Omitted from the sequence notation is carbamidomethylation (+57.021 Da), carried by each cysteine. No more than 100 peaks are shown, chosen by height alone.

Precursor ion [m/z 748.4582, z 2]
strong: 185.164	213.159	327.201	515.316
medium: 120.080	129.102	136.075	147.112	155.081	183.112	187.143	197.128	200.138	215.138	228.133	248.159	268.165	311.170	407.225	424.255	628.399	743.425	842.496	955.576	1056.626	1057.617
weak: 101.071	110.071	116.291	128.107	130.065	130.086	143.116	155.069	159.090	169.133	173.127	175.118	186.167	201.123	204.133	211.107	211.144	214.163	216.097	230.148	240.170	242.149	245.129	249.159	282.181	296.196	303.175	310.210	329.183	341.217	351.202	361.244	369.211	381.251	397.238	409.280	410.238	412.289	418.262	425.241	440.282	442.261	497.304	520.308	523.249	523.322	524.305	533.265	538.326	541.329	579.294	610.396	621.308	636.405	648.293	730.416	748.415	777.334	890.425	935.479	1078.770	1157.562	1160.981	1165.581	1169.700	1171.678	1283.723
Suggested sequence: VLNLTLVDLPGLTK, probability 99%
PTMs: none
Formula: C69H122N16O20
Theoretical neutral mass: 1494.9021 Da
Mass error: -0.2 ppm
Explained intensity: 74%
From protein: Dynamin-related GTPase (DASC09_001610, A0AAV5QE43)
Neutral mass: 1494.902 Da
Termini: one end was not made by the enzyme
Annotation:
515.316 → y5
327.201 → b3
185.164 → a2
213.159 → b2
228.133 → internal-LN
842.496 → y8
955.576 → y9
628.399 → y6
743.425 → y7
1056.626 → y10
200.138 → internal-LN-CO
129.102 → y1-H2O
155.081 → internal-PG
248.159 → y2
311.170 → internal-NLT-H2O
215.138 → internal-LT
268.165 → internal-LPG
187.143 → internal-LT-CO
197.128 → internal-LT-H2O
147.112 → y1
497.304 → y5-H2O
341.217 → internal-LNL
369.211 → internal-PGLT
524.305 → b5-NH3
329.183 → internal-NLT
636.405 → b6-H2O
412.289 → a4
440.282 → b4
361.244 → y3
418.262 → y4
1169.700 → y11
186.167 → a2 M+1
610.396 → y6-H2O
541.329 → b5
130.086 → y1-NH3
214.163 → b2 M+1
523.322 → b5-H2O
381.251 → internal-LPGL
211.144 → internal-LP
230.148 → y2-H2O
520.308 → y10-NH3++
442.261 → internal-LNLT

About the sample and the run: Sample from Saccharomycopsis capsularis. Sample details: strain: CBS5638; material: cells; time: 3 days (vegetative growth); medium: YPD agar. Proteins were subjected to digestion with trypsin. Instrument used: Q Exactive. Note that fragments of known charge are reported as if singly charged.